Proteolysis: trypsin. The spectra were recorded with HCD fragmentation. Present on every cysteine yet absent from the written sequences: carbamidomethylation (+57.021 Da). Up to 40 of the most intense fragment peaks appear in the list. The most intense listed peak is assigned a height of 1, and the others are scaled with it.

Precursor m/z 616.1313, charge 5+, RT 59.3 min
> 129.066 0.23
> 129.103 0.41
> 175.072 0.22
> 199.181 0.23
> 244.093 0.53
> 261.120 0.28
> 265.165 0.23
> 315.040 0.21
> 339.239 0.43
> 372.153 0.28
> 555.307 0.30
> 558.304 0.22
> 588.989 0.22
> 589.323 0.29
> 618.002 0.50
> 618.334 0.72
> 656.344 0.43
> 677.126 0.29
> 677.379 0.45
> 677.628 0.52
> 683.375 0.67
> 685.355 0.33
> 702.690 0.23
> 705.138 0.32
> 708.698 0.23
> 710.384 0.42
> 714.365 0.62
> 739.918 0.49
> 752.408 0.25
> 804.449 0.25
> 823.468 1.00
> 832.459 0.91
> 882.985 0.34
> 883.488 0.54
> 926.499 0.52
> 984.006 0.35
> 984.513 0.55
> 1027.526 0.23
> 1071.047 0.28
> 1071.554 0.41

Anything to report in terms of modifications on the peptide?
No, nothing to report.

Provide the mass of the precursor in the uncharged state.
Using (m/z − 1.00728) × 5, the mass is 3075.620 Da.

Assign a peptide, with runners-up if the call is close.
AGDQPLKIISSDSTGQLHLLMVNETRPR (0.99)

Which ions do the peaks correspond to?
129.066 = b2; 175.072 = int(SS); 244.093 = b3; 265.165 = y4++; 339.239 = int(PLK); 372.153 = b4; 555.307 = y14+++; 558.304 = y9++; 588.989 = y15+++; 589.323 = y15+++ 13C; 618.002 = y16+++; 618.334 = y16+++ 13C; 656.344 = y17+++; 683.375 = y11++; 685.355 = y18+++; 710.384 = b7; 714.365 = y19+++; 739.918 = y12++; 823.468 = b8; 832.459 = y14++; 882.985 = y15++; 883.488 = y15++ 13C; 926.499 = y16++; 984.006 = y17++; 984.513 = y8-H2O; 1027.526 = y18++; 1071.047 = y19++; 1071.554 = y19++ 13C

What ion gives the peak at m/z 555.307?
The ion y14+++ gives the peak at m/z 555.307; it corresponds to the last 14 residues (GQLHLLMVNETRPR), charge 3+.

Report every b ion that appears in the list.
b2, b3, b4, b7 and b8.

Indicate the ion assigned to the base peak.
m/z 823.468 is assigned as b8, that is, the first 8 residues (AGDQPLKI), charge 1+.

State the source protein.
Diphthine methyltransferase (DPH7, Q9BTV6), residues 157 to 184.